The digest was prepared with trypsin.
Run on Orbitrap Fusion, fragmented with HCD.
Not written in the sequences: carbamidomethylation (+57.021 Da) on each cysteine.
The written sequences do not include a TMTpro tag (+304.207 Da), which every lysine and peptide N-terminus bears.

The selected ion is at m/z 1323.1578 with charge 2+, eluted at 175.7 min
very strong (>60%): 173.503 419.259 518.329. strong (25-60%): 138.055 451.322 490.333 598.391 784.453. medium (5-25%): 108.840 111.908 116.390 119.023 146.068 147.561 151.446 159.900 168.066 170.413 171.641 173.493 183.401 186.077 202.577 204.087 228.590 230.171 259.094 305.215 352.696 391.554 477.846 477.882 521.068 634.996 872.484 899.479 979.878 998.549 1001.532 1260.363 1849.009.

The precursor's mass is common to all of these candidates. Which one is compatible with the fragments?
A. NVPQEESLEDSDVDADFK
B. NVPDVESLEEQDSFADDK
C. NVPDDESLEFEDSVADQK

A - NVPQEESLEDSDVDADFK. b and y ions that find a matching peak: 9 for A, 4 for B and 3 for C.

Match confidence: 99%
Assigned peaks:
ion	m/z
int EE	259.094
tag ion	305.215
b1	419.259
y1	451.322
a2	490.333
b2	518.329
y2	598.391
y4	784.453
b5	872.484
y5	899.479
y6	998.549
b6	1001.532